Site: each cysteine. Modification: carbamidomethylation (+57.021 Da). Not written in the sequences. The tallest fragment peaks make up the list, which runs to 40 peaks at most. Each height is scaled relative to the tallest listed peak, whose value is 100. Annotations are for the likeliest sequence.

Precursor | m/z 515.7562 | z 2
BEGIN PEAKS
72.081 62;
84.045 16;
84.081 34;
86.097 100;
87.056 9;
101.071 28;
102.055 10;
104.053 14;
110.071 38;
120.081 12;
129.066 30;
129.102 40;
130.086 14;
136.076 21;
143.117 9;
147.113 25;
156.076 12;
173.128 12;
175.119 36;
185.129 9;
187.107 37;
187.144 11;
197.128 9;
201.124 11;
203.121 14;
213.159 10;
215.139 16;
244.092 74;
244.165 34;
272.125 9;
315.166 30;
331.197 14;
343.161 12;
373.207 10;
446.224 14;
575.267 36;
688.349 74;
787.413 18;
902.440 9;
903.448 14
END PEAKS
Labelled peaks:
- 72.081: imm(V)
- 84.045: imm(E-H2O)
- 84.081: imm(K-NH3)
- 86.097: imm(L/I)
- 101.071: a2+
- 102.055: imm(E)
- 129.066: b2+
- 129.102: y1-H2O+
- 130.086: y1-NH3+
- 147.113: y1+
- 213.159: VL internal
- 244.092: b3+
- 244.165: y2+
- 272.125: GDV internal
- 315.166: a4+
- 331.197: y3+
- 343.161: b4+
- 446.224: y4+
- 575.267: y5+
- 688.349: y6+
- 787.413: y7+
- 902.440: y8+
Proposed sequence: AGDVLEDSPK - firm
Modified residues: none; Molecular formula: C43H71N11O18; Explained intensity: 70%; Backbone bonds with an ion: 8 of 9; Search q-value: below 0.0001; Protein match: Hepatoma-derived growth factor (Hdgf, P51859); Protein positions: 158-167; Organism: Mus musculus; Neutral mass: 1029.498 Da; Order not fixed by the main ion series: A1-G2

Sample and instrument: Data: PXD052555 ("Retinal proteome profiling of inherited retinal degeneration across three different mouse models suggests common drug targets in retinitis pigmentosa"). The sample was taken from Mus musculus. Frozen retinas ground in liquid nitrogen, lysed in SDC buffer, reduced with TCEP, alkylated with chloroacetamide, digested with Lys-C and trypsin, desalted on C18; label-free DDA LC-MS/MS on Q Exactive, MaxQuant/MaxLFQ quantification. Digestion: trypsin. The instrument was Q Exactive, and the fragmentation method was HCD.